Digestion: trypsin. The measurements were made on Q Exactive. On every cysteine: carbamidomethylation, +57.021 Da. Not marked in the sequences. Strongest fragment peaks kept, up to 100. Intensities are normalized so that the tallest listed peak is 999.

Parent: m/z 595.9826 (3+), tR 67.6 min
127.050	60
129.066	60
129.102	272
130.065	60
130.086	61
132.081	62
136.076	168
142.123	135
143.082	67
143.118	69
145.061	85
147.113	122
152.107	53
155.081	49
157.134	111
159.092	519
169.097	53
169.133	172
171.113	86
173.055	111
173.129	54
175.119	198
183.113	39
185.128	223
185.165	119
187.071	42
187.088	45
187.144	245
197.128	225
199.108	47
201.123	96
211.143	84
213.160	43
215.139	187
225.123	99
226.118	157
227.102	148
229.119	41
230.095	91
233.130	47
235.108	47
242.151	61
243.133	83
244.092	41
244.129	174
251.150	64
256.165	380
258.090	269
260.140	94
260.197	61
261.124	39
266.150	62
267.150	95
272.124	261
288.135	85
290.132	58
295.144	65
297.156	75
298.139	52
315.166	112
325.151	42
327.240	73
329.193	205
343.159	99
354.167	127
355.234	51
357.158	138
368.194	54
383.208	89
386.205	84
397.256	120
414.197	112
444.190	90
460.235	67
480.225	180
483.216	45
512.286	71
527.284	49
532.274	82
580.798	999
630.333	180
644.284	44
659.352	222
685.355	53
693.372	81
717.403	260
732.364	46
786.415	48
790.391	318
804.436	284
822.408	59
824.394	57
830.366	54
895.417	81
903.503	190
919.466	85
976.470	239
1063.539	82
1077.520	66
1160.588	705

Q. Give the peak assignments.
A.
580.798: y10++
1160.588: y10
256.165: internal AAL
804.436: y7
272.124: b3
717.403: y6
329.193: y3
175.119: y1
903.503: y8
630.333: y11++
244.129: a3
136.076: Y immonium
357.158: internal VPC
414.197: b5
315.166: a4
173.055: b2
343.159: b4
444.190: internal PCVS
145.061: a2
386.205: a5
532.274: y9++
1063.539: y9
242.151: internal VAA
355.234: internal VAAL
527.284: b6
325.151: b4-H2O

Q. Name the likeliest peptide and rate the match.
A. N(deam)GVAALVPCVSPYKPGR
Certainty: 98%